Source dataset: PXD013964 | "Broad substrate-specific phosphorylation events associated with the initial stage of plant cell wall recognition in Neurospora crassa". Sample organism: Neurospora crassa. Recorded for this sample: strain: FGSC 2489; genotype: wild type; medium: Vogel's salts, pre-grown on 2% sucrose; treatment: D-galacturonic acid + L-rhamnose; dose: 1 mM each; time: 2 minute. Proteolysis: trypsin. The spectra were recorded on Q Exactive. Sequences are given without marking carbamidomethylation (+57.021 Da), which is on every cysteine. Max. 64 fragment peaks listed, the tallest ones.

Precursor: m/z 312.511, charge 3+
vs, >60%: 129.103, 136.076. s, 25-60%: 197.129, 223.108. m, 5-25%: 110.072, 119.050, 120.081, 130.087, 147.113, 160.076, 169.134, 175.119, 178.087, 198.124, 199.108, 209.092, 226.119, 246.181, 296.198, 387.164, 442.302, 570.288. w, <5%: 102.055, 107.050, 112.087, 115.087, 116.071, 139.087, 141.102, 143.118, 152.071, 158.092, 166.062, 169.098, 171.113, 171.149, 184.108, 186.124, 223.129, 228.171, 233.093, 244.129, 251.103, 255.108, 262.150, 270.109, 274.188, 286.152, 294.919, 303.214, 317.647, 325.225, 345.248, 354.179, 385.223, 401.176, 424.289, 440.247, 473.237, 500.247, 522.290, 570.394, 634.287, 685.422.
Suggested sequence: SYDKPVVK
How sure: confident
Modifications: none; Formula: C43H70N10O13; Theoretical neutral mass: 934.5124 Da; Cleavages seen: 6 of 7; Organism: Neurospora crassa; Measured neutral mass: 934.511 Da
Peak annotations: 147.11 y1 | 246.18 y2 | 345.25 y3 | 442.30 y4 | 570.39 y5 | 685.42 y6 | 251.10 b2 | 129.10 y1-H2O | 130.09 y1-NH3 | 228.17 y2-H2O | 424.29 y4-H2O | 233.09 b2-H2O | 223.11 a2 | 296.20 internal PVV | 325.23 internal KPV | 440.25 internal DKPV | 136.08 imm(Y)